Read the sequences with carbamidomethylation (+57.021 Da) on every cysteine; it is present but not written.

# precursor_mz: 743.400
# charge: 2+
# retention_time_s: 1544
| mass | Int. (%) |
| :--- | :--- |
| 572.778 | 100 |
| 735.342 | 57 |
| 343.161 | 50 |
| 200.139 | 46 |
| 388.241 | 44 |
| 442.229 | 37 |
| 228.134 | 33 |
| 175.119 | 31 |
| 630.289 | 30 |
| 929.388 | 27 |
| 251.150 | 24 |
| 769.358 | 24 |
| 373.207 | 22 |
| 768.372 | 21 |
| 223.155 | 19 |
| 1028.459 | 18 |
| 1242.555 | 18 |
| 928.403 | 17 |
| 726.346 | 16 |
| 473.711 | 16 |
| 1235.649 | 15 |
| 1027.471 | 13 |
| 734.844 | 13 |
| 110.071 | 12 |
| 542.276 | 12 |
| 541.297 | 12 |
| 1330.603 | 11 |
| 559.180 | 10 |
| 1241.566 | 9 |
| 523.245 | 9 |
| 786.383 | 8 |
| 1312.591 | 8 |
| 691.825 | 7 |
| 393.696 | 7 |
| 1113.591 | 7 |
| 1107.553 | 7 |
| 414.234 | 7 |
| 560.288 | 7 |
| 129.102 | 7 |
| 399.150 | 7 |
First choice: HLKVEEYITPEK
Conf.: 90%
Formula: C68H108N16O21 | Theoretical neutral mass: 1484.7875 Da | Source protein: Lipoyl synthase, mitochondrial (LIAS, O43766) | Residues: 316-327 | Species: Homo sapiens | Neutral mass: 1484.785 Da | Stretches of unproven order: H1-L2, V4-T9, P10-K12
Fragment matches: 110.071 is imm(H), 129.102 is y1-H2O, 223.155 is a2, 251.150 is b2, 373.207 is y3, 1107.553 is y9, 1113.591 is b9, 1235.649 is y10

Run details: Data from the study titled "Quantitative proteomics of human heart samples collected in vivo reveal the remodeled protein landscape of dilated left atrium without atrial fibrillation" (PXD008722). Species of origin: Homo sapiens. Recorded for this sample: material: right atrium biopsy; clinical group: mitral valve regurgitation; fraction: 8. Digest: trypsin. Tandem mass spectra were obtained on Q Exactive by means of HCD fragmentation.